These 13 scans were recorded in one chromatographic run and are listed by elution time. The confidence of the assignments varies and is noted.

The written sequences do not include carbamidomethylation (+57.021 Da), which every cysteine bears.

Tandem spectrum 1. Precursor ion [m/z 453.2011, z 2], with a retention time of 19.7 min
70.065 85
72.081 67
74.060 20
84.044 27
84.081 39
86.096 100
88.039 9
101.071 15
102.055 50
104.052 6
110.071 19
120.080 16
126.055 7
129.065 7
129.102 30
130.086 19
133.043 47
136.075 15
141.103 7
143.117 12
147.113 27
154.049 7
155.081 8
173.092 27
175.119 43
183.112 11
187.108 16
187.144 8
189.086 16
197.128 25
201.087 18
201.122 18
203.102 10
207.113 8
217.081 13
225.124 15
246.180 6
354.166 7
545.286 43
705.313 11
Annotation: immonium L/I 86.10, immonium P 70.07, immonium E 102.06, immonium C(cam) 133.04, y4 545.29, y1 175.12, a2 173.09, immonium E-H2O 84.04, b2 201.09, y5 705.31
Best match: AECPLCR (0.85)
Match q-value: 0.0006; Residues the ladder does not order: A1-E2, P4-C6

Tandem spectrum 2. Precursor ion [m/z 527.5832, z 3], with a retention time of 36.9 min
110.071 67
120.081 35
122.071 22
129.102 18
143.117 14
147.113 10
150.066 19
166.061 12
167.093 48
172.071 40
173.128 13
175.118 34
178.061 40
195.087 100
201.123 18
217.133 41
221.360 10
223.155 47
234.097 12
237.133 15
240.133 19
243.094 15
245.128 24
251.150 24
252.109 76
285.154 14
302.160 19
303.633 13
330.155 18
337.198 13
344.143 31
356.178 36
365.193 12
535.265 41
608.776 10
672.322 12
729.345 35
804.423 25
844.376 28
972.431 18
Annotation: b2 195.09, b3 252.11, immonium H 110.07, a2 167.09, y4 535.27, int(PF-CO) 217.13, immonium F 120.08, y6 729.35, y1 175.12, y7 844.38, int(PF) 245.13, y8 972.43, a4 337.20, b4 365.19, b3-H2O 234.10, y5 672.32, y10++ 608.78
Best match: GHGIPFQDGHSCLR (0.99)
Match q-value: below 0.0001; Residues the ladder does not order: G1-H2, P5-F6, S11-L13

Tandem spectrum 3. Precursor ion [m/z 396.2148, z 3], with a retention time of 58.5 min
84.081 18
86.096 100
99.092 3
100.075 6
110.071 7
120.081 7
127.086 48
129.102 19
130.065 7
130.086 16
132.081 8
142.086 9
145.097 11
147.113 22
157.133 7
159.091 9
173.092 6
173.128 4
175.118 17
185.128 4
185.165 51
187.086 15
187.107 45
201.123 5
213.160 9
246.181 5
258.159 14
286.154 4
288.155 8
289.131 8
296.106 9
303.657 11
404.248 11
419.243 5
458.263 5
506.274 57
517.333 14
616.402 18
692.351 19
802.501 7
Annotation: y1 147.11, y1-H2O 129.10, immonium K-NH3 84.08, y1-NH3 130.09, y5++ 258.16, y2 246.18
Best match: SDVAVAETPAVK (0.90)
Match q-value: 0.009; Residues the ladder does not order: S1-E7, T8-A10

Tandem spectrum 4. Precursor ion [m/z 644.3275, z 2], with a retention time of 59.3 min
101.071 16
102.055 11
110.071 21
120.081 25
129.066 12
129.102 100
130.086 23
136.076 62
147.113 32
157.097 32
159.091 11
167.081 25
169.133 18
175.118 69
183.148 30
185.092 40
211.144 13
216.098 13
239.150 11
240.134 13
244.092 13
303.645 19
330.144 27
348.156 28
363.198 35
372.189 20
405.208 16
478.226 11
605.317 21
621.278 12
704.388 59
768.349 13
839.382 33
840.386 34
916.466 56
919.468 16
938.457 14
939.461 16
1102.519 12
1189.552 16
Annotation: y1 175.12, y5 704.39, y7 916.47, immonium F 120.08, y4 605.32, b3 372.19, immonium Q 101.07, b2-NH3 240.13, immonium W 159.09, b2-H2O 239.15
Best match: KQDPDVPFWR (0.90)
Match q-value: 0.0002; Residues the ladder does not order: K1-D3, P4-D5, P7-W9

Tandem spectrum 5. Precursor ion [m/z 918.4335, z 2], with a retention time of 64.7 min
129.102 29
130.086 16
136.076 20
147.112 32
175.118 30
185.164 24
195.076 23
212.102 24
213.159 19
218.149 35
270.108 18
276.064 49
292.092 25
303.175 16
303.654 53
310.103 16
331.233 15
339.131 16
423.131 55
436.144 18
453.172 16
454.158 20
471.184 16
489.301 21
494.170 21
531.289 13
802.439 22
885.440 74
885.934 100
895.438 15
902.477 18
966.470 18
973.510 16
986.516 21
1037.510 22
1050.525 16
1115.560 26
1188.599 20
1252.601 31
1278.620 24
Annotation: y2 218.15, y1 147.11, y12 1252.60, y1-H2O 129.10, b2 212.10, b2-NH3 195.08, y10 1037.51, y5 489.30, int(MM(+15.99)QS) 494.17, y12-CH4SO 1188.60, b5-NH3 454.16, int(PDG) 270.11, y9-CH4SO 902.48, y9 966.47, b5 471.18, y10-CH4SO 973.51, b5-H2O 453.17, y1-NH3 130.09, b3-NH3 310.10, y3 331.23, y8 895.44
Best match: NPDGSLSQAAMM(+15.99)QSALAK (0.50) or NPDGSLSQAAM(+15.99)MQSALAK (0.45)
The fragments leave the site open.

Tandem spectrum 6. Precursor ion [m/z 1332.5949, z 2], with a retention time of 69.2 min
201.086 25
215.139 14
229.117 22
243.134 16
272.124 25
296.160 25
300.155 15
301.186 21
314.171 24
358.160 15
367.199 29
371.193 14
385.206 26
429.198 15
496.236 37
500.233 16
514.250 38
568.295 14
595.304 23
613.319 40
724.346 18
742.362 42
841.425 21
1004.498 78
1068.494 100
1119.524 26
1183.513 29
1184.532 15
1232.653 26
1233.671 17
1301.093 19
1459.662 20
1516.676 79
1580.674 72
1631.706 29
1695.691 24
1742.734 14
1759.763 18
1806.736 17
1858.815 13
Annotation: y9 1068.49, y14-CH4SO 1516.68, y9-CH4SO 1004.50, y14 1580.67, b7 742.36, b6 613.32, b5 514.25, b5-H2O 496.24, b4-H2O 367.20, y15-CH4SO 1631.71, y10 1183.51, b4 385.21, y10-CH4SO 1119.52, b3-H2O 296.16, int(AE) 201.09, int(AAE) 272.12, y15 1695.69, b3 314.17, b6-H2O 595.30, int(EV) 229.12, b8 841.43, y3 301.19, y13-CH4SO 1459.66, b7-H2O 724.35, y16-CH4SO 1759.76, y16-NH3 1806.74, b2 243.13, int(AEVE) 429.20, int(AEV) 300.16, int(EVE) 358.16, a2 215.14, int(AAEV) 371.19
Best match: ELAAEVEVQDGPNEDGEM(+15.99)FMRPGK (0.55) or ELAAEVEVQDGPNEDGEMFM(+15.99)RPGK (0.45)
The fragments leave the site open.

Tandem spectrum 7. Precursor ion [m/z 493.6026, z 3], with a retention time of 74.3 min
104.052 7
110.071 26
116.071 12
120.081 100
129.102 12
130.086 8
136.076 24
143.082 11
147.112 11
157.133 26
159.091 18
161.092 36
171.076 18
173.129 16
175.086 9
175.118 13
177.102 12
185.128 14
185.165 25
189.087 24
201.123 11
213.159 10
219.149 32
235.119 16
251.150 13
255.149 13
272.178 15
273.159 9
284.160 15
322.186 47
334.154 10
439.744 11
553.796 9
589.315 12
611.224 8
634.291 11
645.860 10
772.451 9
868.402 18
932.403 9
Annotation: a2 161.09, b2 189.09, b2-H2O 171.08, b3-H2O 284.16, b5++ 251.15, y11++ 589.32, y1-H2O 129.10, y1 147.11, y12++ 645.86, y10++ 553.80, y1-NH3 130.09, immonium M 104.05
Best match: TSIAKAIAESM(+15.99)GRK (0.90)
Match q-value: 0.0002; Residues the ladder does not order: T1-S2, A6-R13

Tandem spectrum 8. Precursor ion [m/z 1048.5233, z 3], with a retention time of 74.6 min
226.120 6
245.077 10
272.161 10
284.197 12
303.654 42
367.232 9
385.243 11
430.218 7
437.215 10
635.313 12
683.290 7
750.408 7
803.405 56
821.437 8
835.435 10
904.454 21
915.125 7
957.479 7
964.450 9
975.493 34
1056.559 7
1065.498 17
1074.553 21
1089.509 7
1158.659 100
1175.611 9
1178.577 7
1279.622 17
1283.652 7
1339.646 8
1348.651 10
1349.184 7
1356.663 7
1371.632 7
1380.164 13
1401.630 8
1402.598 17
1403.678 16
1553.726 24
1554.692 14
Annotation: y7 803.41, y9 975.49, y8 904.45, y10 1074.55, y13 1403.68, y27++ 1380.16, b3 284.20, y5 635.31, b4 385.24, int(PPGNA) 437.22, int(GIT) 272.16, y11 1175.61, b4-H2O 367.23, b9 821.44, b8 750.41, y27-NH3++ 1371.63, y9-H2O 957.48, y10-H2O 1056.56
Best match: LGITPPGNAPTVTSM(+15.99)SSINNTVATPASYHTK (0.90)
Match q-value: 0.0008; Residues the ladder does not order: L1-I3, P5-N8, P10-I18, P25-A26, S27-K31

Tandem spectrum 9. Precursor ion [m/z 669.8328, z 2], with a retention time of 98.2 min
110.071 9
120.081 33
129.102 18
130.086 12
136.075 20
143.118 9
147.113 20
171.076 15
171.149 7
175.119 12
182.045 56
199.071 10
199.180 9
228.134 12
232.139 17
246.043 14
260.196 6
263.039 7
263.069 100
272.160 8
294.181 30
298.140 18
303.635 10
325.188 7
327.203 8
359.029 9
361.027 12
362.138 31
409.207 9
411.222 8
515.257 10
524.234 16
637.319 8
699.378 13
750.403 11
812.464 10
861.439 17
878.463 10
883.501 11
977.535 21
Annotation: b2 263.07, immonium F 120.08, b3 362.14, y2 294.18, y8 977.54, y1 147.11, y1-H2O 129.10, b3-CH4SO 298.14, y7-NH3 861.44, y4 524.23, int(VQ) 228.13, y1-NH3 130.09, y6 750.40, y7 878.46, b2-CH4SO 199.07, y3 409.21, int(VVQ) 327.20, y5 637.32
Best match: DM(+15.99)VVQLIDDFK (0.99)
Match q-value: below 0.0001; Residues the ladder does not order: D1-M2

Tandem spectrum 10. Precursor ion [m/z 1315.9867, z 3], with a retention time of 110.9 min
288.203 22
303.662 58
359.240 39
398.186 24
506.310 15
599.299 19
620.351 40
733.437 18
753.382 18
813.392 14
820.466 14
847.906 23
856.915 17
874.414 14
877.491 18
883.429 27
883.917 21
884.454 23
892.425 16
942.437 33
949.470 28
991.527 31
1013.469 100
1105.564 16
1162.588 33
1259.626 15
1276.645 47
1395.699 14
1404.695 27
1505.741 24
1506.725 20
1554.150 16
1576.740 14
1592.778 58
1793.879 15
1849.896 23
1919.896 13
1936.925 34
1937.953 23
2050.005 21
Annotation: b9 1013.47, y16 1592.78, y13 1276.65, y5 620.35, y3 359.24, y20 1936.93, y12 1162.59, b8 942.44, y10 991.53, b9-CH4SO 949.47, b17-H2O++ 883.43, y14 1404.70, y15 1505.74, b3 398.19, y19 1849.90, b16-H2O++ 847.91, y2 288.20, b17-NH3++ 883.92, y21 2050.01, b30++ 1506.73, int(PLTATD) 599.30, y15++ 753.38, y8 877.49, y6 733.44, b16++ 856.92, b17++ 892.43, y11 1105.56, y4 506.31, y13-NH3 1259.63, b7 813.39, b13 1395.70, y7 820.47, y20-NH3 1919.90
Best match: M(+15.99)HISQSIEAPLTATDTAILSGSLSTQNGNGGGSINFALR (0.99)
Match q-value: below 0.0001; Residues the ladder does not order: M1-I3, S4-I7, P10-A13, T14-T16, G21-L23, L38-R39

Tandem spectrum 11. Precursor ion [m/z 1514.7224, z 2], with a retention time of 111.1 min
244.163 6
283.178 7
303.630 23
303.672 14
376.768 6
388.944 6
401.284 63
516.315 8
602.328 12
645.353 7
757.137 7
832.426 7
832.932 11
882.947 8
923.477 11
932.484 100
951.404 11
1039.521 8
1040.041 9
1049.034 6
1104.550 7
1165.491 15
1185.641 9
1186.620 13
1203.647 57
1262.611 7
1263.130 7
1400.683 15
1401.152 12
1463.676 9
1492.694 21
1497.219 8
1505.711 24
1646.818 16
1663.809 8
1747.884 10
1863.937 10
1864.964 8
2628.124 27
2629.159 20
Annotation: y16++ 932.48, y3 401.28, y10 1203.65, b23 2628.12, parent-H2O++ 1505.71, y14-NH3 1646.82, y24++ 1400.68, b10 1165.49, y10-NH3 1186.62, b8 951.40, y14++ M+1 832.93, y16-H2O++ 923.48, y16 1863.94, y15-NH3 1747.88, y10-H2O 1185.64, y4 516.32, y15++ 882.95, y18++ 1039.52, y22++ 1262.61, y5 645.35, y14++ 832.43
Best match: VEFETSEEVDVTPTFDTMGLREDLLR (0.90)
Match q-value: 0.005; Residues the ladder does not order: V1-E2, F3-E4, T5-E8, V9-D10, P13-D16, T17-R21, L24-R26

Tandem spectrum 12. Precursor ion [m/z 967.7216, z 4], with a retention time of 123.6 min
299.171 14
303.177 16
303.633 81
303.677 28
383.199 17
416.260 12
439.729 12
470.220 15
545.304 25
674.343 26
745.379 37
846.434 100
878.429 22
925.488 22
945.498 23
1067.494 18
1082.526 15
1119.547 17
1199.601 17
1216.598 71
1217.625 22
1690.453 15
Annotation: y7 846.43, y11 1216.60, y6 745.38, y5 674.34, y4 545.30, y8 945.50, b9 925.49, y10 1119.55, y11-NH3 1199.60, y2 303.18, int(NIA) 299.17, y3 416.26
Best match: IGTVSQEPILFSCSIAENIAYGADDPSSVTAEEIQR (0.90)
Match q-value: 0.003; Residues the ladder does not order: I1-I9, L10-D25, Q35-R36

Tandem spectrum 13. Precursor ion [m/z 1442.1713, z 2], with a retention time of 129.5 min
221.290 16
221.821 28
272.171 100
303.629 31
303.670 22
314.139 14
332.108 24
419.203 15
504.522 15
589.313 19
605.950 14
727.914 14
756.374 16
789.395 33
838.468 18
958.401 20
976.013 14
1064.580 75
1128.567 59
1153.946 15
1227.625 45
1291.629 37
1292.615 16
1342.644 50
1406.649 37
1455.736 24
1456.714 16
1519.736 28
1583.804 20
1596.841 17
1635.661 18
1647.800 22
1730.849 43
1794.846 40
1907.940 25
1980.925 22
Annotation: y2 272.17, y10 1128.57, y11-CH4SO 1227.63, y15 1794.85, y12 1406.65, y11 1291.63, y7 789.40, y13 1519.74, y16 1907.94, y13-CH4SO 1455.74, b3 332.11, y14 1647.80, b9-H2O 958.40, y14-CH4SO 1583.80, y5 589.31, y3 419.20
Best match: DSEMGQQSLLFQIDYPEIAEGIM(+15.99)PR (0.99)
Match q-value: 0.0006; Residues the ladder does not order: D1-E3, M4-L9, P16-I18, A19-E20, G21-I22, P24-R25

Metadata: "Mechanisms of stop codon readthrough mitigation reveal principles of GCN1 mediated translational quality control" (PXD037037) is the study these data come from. The study covers Caenorhabditis elegans and Homo sapiens. The proteins were cleaved with trypsin. Spectra were acquired by HCD fragmentation; the instrument was Q Exactive HF.